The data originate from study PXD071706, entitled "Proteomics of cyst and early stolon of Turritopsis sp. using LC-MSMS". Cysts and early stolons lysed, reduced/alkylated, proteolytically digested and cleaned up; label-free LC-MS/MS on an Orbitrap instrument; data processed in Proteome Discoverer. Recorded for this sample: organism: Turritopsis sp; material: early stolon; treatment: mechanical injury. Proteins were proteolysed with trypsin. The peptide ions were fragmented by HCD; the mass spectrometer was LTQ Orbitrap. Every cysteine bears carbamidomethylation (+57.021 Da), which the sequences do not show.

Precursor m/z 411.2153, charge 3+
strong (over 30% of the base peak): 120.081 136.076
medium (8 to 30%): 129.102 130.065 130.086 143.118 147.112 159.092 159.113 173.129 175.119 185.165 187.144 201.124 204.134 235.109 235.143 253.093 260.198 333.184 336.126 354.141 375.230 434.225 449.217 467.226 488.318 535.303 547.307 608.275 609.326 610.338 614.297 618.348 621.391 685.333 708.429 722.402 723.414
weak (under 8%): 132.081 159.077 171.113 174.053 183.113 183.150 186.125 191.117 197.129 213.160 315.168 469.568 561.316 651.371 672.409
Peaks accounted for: 147.11 y1 | 204.13 y2 | 434.23 y4 | 547.31 y5 | 618.35 y6 | 253.09 b2 | 354.14 b3 | 467.23 b4 | 614.30 b5 | 685.33 b6 | 129.10 y1-H2O | 130.09 y1-NH3 | 186.13 y2-H2O | 315.17 y3-H2O | 336.13 b3-H2O | 449.22 b4-H2O | 120.08 immonium F
Proposed peptides:
  DHTLFALTEGK 99%
Elemental formula: C55H86N14O18; Precursor mass error: -0.3 ppm; Intensity explained: 44%; Bond coverage: 8 of 10